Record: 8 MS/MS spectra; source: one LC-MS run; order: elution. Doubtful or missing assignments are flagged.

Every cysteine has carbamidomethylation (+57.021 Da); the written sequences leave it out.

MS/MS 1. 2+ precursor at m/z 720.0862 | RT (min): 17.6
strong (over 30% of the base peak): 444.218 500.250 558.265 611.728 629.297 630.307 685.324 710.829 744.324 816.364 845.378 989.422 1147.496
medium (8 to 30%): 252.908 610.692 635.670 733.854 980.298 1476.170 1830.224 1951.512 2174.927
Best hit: no peptide assigned

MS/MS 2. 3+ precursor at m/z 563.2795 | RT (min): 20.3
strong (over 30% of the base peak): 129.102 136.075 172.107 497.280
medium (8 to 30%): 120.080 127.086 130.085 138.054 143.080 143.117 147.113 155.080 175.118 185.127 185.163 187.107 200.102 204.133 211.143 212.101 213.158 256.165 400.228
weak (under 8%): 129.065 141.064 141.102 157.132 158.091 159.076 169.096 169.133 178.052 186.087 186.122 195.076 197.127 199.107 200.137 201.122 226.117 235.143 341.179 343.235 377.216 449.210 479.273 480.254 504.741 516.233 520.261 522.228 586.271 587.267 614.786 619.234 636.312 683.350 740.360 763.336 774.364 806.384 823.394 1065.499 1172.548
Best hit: unassigned

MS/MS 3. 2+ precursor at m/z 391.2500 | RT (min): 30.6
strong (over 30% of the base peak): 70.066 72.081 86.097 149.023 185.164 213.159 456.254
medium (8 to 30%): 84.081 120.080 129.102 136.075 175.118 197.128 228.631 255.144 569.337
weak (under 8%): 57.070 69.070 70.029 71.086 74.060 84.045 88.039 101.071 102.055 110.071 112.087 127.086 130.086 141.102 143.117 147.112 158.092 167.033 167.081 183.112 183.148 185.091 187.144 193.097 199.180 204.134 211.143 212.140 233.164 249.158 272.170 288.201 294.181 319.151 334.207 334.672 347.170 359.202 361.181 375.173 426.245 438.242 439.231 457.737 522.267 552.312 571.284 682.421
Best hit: VLLPSPR
Posterior probability: 95%
Molecular formula: C36H64N10O9
Theoretical neutral mass: 780.4858 Da
Backbone bonds with an ion: 6 of 6
Ion assignments:
ion	m/z
immonium P	70.07
immonium V	72.08
immonium L/I	86.10
immonium R-NH3	112.09
y1-NH3	158.09
internal-PS-H2O	167.08
y1	175.12
internal-LP-CO	183.15
internal-PS	185.09
a2	185.16
internal-LP	211.14
b2	213.16
y4²⁺	228.63
y2-NH3	255.14
y2	272.17
y3	359.20
y4-H2O	438.24
y4-NH3	439.23
y4	456.25
y5-NH3	552.31
y5	569.34
y6	682.42

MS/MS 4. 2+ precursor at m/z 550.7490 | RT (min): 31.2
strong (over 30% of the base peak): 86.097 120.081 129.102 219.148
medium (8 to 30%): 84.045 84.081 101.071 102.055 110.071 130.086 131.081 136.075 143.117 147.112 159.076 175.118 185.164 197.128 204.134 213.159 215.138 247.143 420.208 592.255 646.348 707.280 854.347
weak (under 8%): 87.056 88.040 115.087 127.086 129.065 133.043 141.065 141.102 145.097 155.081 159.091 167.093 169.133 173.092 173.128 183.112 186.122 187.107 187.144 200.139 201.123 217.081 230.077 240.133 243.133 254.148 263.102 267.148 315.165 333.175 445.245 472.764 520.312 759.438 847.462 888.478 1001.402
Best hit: no peptide assigned

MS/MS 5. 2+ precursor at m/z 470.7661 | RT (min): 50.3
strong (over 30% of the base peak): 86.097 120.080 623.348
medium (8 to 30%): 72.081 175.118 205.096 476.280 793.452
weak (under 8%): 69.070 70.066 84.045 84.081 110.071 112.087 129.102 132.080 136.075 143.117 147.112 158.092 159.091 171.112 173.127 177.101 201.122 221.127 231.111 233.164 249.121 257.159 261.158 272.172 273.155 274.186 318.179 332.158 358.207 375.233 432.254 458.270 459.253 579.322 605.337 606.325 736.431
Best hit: FLTYQIR
Posterior probability: 30%
Other candidates: something else (prob. 70%)
Ion assignments:
ion	m/z
immonium Q-NH3	84.05
immonium L/I	86.10
immonium R-NH3	112.09
immonium F	120.08
immonium Y	136.08
y1-NH3	158.09
y1	175.12
a2	233.16
b2	261.16
y4	579.32
y6	793.45

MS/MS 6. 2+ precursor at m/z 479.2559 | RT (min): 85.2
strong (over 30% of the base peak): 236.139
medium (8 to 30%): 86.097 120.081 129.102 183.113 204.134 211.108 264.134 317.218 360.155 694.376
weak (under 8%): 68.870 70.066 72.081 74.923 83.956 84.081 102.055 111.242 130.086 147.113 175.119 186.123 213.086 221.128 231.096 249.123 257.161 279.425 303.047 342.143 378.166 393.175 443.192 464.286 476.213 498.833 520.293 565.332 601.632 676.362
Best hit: no confident match

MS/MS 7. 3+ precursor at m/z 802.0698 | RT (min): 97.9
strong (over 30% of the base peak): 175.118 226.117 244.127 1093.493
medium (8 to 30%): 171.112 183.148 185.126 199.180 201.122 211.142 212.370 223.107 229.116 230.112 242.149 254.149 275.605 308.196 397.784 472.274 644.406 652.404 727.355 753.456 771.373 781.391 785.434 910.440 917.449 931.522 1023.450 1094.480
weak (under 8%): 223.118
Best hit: not identified

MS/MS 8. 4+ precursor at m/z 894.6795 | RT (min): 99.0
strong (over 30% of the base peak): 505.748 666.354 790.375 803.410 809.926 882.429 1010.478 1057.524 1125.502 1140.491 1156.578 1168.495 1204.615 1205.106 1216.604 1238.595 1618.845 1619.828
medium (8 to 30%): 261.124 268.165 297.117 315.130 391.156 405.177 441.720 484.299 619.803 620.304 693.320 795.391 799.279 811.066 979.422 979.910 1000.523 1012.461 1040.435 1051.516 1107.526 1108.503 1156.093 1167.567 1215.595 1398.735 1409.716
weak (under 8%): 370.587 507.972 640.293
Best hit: unidentified

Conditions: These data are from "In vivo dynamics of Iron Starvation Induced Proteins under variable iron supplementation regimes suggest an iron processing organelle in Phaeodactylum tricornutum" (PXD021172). The sample is from Phaeodactylum tricornutum. Recorded for this sample: material: cells. Digestion enzyme: trypsin. Instrument | Q Exactive Plus.